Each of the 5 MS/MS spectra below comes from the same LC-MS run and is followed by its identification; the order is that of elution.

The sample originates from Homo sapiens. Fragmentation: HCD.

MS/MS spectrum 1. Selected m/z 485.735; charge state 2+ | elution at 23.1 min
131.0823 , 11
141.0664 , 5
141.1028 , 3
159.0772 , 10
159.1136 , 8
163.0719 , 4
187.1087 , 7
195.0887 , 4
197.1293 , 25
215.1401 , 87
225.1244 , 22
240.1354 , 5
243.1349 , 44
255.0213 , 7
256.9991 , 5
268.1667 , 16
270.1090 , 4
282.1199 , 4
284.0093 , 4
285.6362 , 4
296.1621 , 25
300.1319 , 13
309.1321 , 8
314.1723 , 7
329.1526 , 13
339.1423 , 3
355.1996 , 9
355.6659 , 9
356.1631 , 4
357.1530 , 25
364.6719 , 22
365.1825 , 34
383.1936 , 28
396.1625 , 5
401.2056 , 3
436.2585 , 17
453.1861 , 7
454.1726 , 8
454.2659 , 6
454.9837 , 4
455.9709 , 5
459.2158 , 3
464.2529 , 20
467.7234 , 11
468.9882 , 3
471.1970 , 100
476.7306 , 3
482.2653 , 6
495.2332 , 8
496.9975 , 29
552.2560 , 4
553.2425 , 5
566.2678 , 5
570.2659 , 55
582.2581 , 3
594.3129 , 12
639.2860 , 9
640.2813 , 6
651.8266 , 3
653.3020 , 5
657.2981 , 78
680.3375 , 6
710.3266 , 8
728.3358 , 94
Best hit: ELASVNGHSG
Match probability: 99%
Fragment matches:
131.0823 , 11 (int. AS-28)
141.0664 , 5 (int. AS-18)
141.1028 , 3 (?)
159.0772 , 10 (int. AS)
159.1136 , 8 (int. SV-28)
163.0719 , 4 (y(2))
187.1087 , 7 (int. SV)
195.0887 , 4 (int. GH)
197.1293 , 25 (?)
215.1401 , 87 (a(2))
225.1244 , 22 (b(2)-18)
240.1354 , 5 (?)
243.1349 , 44 (b(2))
255.0213 , 7 (?)
256.9991 , 5 (?)
268.1667 , 16 (?)
270.1090 , 4 (?)
282.1199 , 4 (y(3)-18)
284.0093 , 4 (?)
285.6362 , 4 (y(6)^2)
296.1621 , 25 (b(3)-18)
300.1319 , 13 (y(3))
309.1321 , 8 (int. NGH)
314.1723 , 7 (b(3))
329.1526 , 13 (y(7)^2)
339.1423 , 3 (y(4)-18)
355.1996 , 9 (?)
355.6659 , 9 (y(8)-18^2)
356.1631 , 4 (?)
357.1530 , 25 (y(4))
364.6719 , 22 (y(8)^2)
365.1825 , 34 (?)
383.1936 , 28 (b(4)-18)
396.1625 , 5 (int. NGHS)
401.2056 , 3 (b(4))
436.2585 , 17 (?)
453.1861 , 7 (y(5)-18)
454.1726 , 8 (y(5)-17)
454.2659 , 6 (?)
454.9837 , 4 (?)
455.9709 , 5 (?)
459.2158 , 3 (?)
464.2529 , 20 (?)
467.7234 , 11 (?)
468.9882 , 3 (?)
471.1970 , 100 (y(5))
476.7306 , 3 (parent-18^2)
482.2653 , 6 (b(5)-18)
495.2332 , 8 (?)
496.9975 , 29 (?)
552.2560 , 4 (y(6)-18)
553.2425 , 5 (y(6)-17)
566.2678 , 5 (?)
570.2659 , 55 (y(6))
582.2581 , 3 (?)
594.3129 , 12 (?)
639.2860 , 9 (y(7)-18)
640.2813 , 6 (?)
651.8266 , 3 (?)
653.3020 , 5 (?)
657.2981 , 78 (y(7))
680.3375 , 6 (?)
710.3266 , 8 (y(8)-18)
728.3358 , 94 (y(8))

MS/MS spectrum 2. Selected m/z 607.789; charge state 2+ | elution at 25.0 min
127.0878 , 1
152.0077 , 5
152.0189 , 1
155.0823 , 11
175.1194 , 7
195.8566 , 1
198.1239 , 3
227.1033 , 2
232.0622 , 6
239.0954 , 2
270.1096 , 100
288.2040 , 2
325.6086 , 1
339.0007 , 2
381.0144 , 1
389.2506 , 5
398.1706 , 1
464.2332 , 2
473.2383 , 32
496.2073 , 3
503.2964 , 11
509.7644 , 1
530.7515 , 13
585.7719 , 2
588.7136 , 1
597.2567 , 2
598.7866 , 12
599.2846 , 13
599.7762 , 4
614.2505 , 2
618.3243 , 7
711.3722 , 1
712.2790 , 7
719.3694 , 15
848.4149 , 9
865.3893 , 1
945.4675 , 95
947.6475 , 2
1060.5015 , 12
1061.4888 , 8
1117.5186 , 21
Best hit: PGDPETN[Deamidated]NTIR
Match probability: 98%
Fragment matches:
127.0878 , 1 (a(2))
152.0077 , 5 (?)
152.0189 , 1 (?)
155.0823 , 11 (b(2))
175.1194 , 7 (y(1))
195.8566 , 1 (?)
198.1239 , 3 (?)
227.1033 , 2 (int. PE)
232.0622 , 6 (?)
239.0954 , 2 (?)
270.1096 , 100 (b(3))
288.2040 , 2 (y(2))
325.6086 , 1 (?)
339.0007 , 2 (?)
381.0144 , 1 (?)
389.2506 , 5 (y(3))
398.1706 , 1 (?)
464.2332 , 2 (y(8)-18^2)
473.2383 , 32 (y(8)^2)
496.2073 , 3 (b(5))
503.2964 , 11 (y(4))
509.7644 , 1 (?)
530.7515 , 13 (y(9)^2)
585.7719 , 2 (?)
588.7136 , 1 (?)
597.2567 , 2 (b(6))
598.7866 , 12 (parent-18^2)
599.2846 , 13 (parent-18^2+i)
599.7762 , 4 (?)
614.2505 , 2 (?)
618.3243 , 7 (y(5))
711.3722 , 1 (?)
712.2790 , 7 (b(7))
719.3694 , 15 (y(6))
848.4149 , 9 (y(7))
865.3893 , 1 (?)
945.4675 , 95 (y(8))
947.6475 , 2 (?)
1060.5015 , 12 (y(9))
1061.4888 , 8 (?)
1117.5186 , 21 (y(10))

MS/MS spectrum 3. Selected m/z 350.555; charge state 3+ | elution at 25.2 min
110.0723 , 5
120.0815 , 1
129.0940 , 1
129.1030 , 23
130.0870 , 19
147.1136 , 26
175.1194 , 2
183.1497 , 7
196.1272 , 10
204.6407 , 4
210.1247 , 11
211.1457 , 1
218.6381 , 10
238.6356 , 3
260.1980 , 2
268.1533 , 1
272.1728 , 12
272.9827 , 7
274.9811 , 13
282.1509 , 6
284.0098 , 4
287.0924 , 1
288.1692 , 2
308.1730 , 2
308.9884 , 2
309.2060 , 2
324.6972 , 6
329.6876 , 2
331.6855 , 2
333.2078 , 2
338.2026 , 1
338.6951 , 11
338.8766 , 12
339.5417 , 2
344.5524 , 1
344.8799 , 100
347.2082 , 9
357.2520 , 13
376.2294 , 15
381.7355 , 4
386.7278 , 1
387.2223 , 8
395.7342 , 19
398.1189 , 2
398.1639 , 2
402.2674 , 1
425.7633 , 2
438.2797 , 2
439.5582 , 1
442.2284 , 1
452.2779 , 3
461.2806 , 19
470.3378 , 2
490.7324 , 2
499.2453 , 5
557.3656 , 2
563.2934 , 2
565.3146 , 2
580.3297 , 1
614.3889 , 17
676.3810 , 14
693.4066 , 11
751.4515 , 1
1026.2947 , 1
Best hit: KAVHGSLPIK
Match probability: 99%
Fragment matches:
110.0723 , 5 (Imm-H)
120.0815 , 1 (?)
129.0940 , 1 (?)
129.1030 , 23 (y(1)-18)
130.0870 , 19 (y(1)-17)
147.1136 , 26 (y(1))
175.1194 , 2 (?)
183.1497 , 7 (int. LP-28)
196.1272 , 10 (?)
204.6407 , 4 (?)
210.1247 , 11 (b(4)-17^2)
211.1457 , 1 (int. LP)
218.6381 , 10 (b(4)^2)
238.6356 , 3 (b(5)-17^2)
260.1980 , 2 (y(2))
268.1533 , 1 (?)
272.1728 , 12 (?)
272.9827 , 7 (?)
274.9811 , 13 (?)
282.1509 , 6 (b(6)-17^2)
284.0098 , 4 (?)
287.0924 , 1 (?)
288.1692 , 2 (?)
308.1730 , 2 (int. AVH)
308.9884 , 2 (?)
309.2060 , 2 (?)
324.6972 , 6 (?)
329.6876 , 2 (?)
331.6855 , 2 (?)
333.2078 , 2 (?)
338.2026 , 1 (b(7)-18^2)
338.6951 , 11 (b(7)-17^2)
338.8766 , 12 (?)
339.5417 , 2 (?)
344.5524 , 1 (parent-18^3)
344.8799 , 100 (parent-17^3)
347.2082 , 9 (b(7)^2)
357.2520 , 13 (y(3))
376.2294 , 15 (y(7)^2)
381.7355 , 4 (?)
386.7278 , 1 (b(8)-18^2)
387.2223 , 8 (b(8)-17^2)
395.7342 , 19 (b(8)^2)
398.1189 , 2 (?)
398.1639 , 2 (?)
402.2674 , 1 (?)
425.7633 , 2 (y(8)^2)
438.2797 , 2 (?)
439.5582 , 1 (?)
442.2284 , 1 (?)
452.2779 , 3 (b(9)^2)
461.2806 , 19 (y(9)^2)
470.3378 , 2 (y(4))
490.7324 , 2 (?)
499.2453 , 5 (?)
557.3656 , 2 (y(5))
563.2934 , 2 (b(6)-17)
565.3146 , 2 (?)
580.3297 , 1 (b(6))
614.3889 , 17 (y(6))
676.3810 , 14 (b(7)-17)
693.4066 , 11 (b(7))
751.4515 , 1 (y(7))
1026.2947 , 1 (?)

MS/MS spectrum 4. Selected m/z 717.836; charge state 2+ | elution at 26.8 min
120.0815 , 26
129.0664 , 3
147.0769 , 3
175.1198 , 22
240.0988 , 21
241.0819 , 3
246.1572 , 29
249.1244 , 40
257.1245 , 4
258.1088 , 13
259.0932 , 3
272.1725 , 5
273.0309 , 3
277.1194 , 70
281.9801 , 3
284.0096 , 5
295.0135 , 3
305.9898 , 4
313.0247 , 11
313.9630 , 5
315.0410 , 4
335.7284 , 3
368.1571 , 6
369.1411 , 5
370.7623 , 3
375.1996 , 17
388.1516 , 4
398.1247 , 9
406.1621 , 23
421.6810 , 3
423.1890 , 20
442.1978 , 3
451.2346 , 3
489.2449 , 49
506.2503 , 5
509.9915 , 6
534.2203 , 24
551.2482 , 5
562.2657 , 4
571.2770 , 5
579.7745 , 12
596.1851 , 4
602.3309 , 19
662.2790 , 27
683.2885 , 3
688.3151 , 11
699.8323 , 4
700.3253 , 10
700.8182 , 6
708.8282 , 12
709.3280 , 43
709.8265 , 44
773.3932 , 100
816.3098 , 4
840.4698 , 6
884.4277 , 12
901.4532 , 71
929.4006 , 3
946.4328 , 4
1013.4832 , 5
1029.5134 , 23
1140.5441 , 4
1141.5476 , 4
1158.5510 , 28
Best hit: FEEQQGNINEAR
Match probability: 99%
Fragment matches:
120.0815 , 26 (Imm-F)
129.0664 , 3 (?)
147.0769 , 3 (?)
175.1198 , 22 (y(1))
240.0988 , 21 (int. EQ-18)
241.0819 , 3 (int. EE-18)
246.1572 , 29 (y(2))
249.1244 , 40 (a(2))
257.1245 , 4 (int. QQ)
258.1088 , 13 (int. EQ)
259.0932 , 3 (int. EE)
272.1725 , 5 (?)
273.0309 , 3 (?)
277.1194 , 70 (b(2))
281.9801 , 3 (?)
284.0096 , 5 (?)
295.0135 , 3 (?)
305.9898 , 4 (?)
313.0247 , 11 (?)
313.9630 , 5 (?)
315.0410 , 4 (?)
335.7284 , 3 (?)
368.1571 , 6 (?)
369.1411 , 5 (?)
370.7623 , 3 (?)
375.1996 , 17 (y(3))
388.1516 , 4 (b(3)-18)
398.1247 , 9 (?)
406.1621 , 23 (b(3))
421.6810 , 3 (?)
423.1890 , 20 (?)
442.1978 , 3 (?)
451.2346 , 3 (y(8)^2)
489.2449 , 49 (y(4))
506.2503 , 5 (y(9)-18^2)
509.9915 , 6 (?)
534.2203 , 24 (b(4))
551.2482 , 5 (?)
562.2657 , 4 (?)
571.2770 , 5 (?)
579.7745 , 12 (y(10)^2)
596.1851 , 4 (?)
602.3309 , 19 (y(5))
662.2790 , 27 (b(5))
683.2885 , 3 (?)
688.3151 , 11 (?)
699.8323 , 4 (?)
700.3253 , 10 (?)
700.8182 , 6 (?)
708.8282 , 12 (parent-18^2)
709.3280 , 43 (parent-17^2)
709.8265 , 44 (parent-17^2+i)
773.3932 , 100 (y(7))
816.3098 , 4 (b(7)-17)
840.4698 , 6 (?)
884.4277 , 12 (y(8)-17)
901.4532 , 71 (y(8))
929.4006 , 3 (b(8)-17)
946.4328 , 4 (b(8))
1013.4832 , 5 (?)
1029.5134 , 23 (y(9))
1140.5441 , 4 (y(10)-18)
1141.5476 , 4 (y(10)-18+i)
1158.5510 , 28 (y(10))

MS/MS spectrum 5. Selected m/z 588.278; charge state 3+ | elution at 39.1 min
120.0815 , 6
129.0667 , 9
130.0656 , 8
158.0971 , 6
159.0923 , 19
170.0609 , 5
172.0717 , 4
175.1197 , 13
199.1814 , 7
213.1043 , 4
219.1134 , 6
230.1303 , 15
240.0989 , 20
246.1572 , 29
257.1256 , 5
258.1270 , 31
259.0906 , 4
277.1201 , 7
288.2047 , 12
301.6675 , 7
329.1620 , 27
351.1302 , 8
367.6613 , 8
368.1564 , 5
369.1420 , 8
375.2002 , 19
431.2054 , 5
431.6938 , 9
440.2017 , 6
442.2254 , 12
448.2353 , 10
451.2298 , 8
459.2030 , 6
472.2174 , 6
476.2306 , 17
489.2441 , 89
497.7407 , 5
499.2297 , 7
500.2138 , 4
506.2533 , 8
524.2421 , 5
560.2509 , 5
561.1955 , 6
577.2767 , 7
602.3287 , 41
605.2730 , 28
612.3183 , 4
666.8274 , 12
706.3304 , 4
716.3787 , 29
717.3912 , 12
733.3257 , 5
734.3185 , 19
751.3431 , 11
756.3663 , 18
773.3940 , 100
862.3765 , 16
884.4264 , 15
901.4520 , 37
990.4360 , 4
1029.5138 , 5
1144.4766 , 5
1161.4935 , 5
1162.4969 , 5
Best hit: WAAFEEQQGNINEAR
Match probability: 99%
Fragment matches:
120.0815 , 6 (Imm-F)
129.0667 , 9 (?)
130.0656 , 8 (?)
158.0971 , 6 (?)
159.0923 , 19 (Imm-W)
170.0609 , 5 (?)
172.0717 , 4 (int. GN)
175.1197 , 13 (y(1))
199.1814 , 7 (?)
213.1043 , 4 (?)
219.1134 , 6 (int. AF)
230.1303 , 15 (a(2))
240.0989 , 20 (?)
246.1572 , 29 (y(2))
257.1256 , 5 (int. QQ)
258.1270 , 31 (b(2))
259.0906 , 4 (?)
277.1201 , 7 (int. FE)
288.2047 , 12 (?)
301.6675 , 7 (y(5)^2)
329.1620 , 27 (b(3))
351.1302 , 8 (?)
367.6613 , 8 (?)
368.1564 , 5 (?)
369.1420 , 8 (?)
375.2002 , 19 (y(3))
431.2054 , 5 (?)
431.6938 , 9 (?)
440.2017 , 6 (?)
442.2254 , 12 (y(8)-18^2)
448.2353 , 10 (a(4))
451.2298 , 8 (y(8)^2)
459.2030 , 6 (?)
472.2174 , 6 (y(4)-17)
476.2306 , 17 (b(4))
489.2441 , 89 (y(4))
497.7407 , 5 (?)
499.2297 , 7 (?)
500.2138 , 4 (?)
506.2533 , 8 (y(9)-18^2)
524.2421 , 5 (?)
560.2509 , 5 (?)
561.1955 , 6 (?)
577.2767 , 7 (a(5))
602.3287 , 41 (y(5))
605.2730 , 28 (b(5))
612.3183 , 4 (?)
666.8274 , 12 (?)
706.3304 , 4 (?)
716.3787 , 29 (y(6))
717.3912 , 12 (?)
733.3257 , 5 (?)
734.3185 , 19 (b(6))
751.3431 , 11 (?)
756.3663 , 18 (y(7)-17)
773.3940 , 100 (y(7))
862.3765 , 16 (b(7))
884.4264 , 15 (y(8)-17)
901.4520 , 37 (y(8))
990.4360 , 4 (b(8))
1029.5138 , 5 (y(9))
1144.4766 , 5 (b(10)-17)
1161.4935 , 5 (b(10))
1162.4969 , 5 (b(10)+i)